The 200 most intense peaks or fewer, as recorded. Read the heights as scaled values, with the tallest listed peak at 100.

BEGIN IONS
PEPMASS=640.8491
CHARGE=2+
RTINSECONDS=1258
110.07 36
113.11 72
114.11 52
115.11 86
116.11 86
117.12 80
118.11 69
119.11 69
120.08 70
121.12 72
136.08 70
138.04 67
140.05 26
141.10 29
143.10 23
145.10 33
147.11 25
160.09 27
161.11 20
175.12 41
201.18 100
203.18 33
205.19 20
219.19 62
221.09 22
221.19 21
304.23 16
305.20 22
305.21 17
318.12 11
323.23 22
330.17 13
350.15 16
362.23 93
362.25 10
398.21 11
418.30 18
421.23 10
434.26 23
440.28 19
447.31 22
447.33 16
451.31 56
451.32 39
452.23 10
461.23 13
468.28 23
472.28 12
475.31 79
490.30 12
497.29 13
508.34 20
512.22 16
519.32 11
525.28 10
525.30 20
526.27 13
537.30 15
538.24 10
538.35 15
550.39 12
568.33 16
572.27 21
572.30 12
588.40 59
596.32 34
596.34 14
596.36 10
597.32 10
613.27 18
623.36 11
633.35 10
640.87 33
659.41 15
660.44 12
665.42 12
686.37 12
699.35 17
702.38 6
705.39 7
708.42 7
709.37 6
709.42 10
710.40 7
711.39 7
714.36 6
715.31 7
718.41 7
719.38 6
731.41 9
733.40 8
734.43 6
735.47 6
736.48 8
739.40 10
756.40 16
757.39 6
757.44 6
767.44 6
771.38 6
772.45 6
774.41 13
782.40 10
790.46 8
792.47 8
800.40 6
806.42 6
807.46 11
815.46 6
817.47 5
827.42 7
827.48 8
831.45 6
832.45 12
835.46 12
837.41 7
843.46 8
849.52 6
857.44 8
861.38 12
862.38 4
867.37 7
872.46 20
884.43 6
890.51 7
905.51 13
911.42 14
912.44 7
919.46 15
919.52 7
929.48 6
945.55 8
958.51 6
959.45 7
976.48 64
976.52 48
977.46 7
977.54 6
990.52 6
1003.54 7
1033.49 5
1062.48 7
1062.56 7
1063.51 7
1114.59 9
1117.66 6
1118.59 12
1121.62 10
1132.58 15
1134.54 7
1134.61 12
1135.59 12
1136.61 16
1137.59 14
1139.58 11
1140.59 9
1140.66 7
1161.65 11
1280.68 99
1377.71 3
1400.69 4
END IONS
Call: (+304.21)-GYAIYFSR
Certainty: very likely, 90%
Modified residues: an iTRAQ 8-plex tag on the N-terminus
Molecular formula: C54[13C]7H89N14[15N]O15
Explained intensity: 28%
Observed mass: 1279.684 Da
Matched peaks: {"362.23": "b1", "115.11": "reporter", "116.11": "reporter", "117.12": "reporter", "113.11": "reporter", "121.12": "reporter", "136.08": "Y immonium", "118.11": "reporter", "119.11": "reporter", "114.11": "reporter", "175.12": "y1", "572.27": "y4", "525.30": "b2", "305.21": "cleaved tag", "756.40": "y6", "568.33": "a3", "919.46": "y7", "596.34": "b3", "709.42": "b4"}

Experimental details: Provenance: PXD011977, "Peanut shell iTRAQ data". The sample is from Arachis hypogaea. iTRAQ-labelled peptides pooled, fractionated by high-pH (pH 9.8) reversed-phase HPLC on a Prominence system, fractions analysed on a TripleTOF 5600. Sample details: run type: fraction series; material: shell; extract: high-pH reversed-phase peptide fraction; itraq channels: mixed treatment conditions. Digested with trypsin. Run on TripleTOF 5600.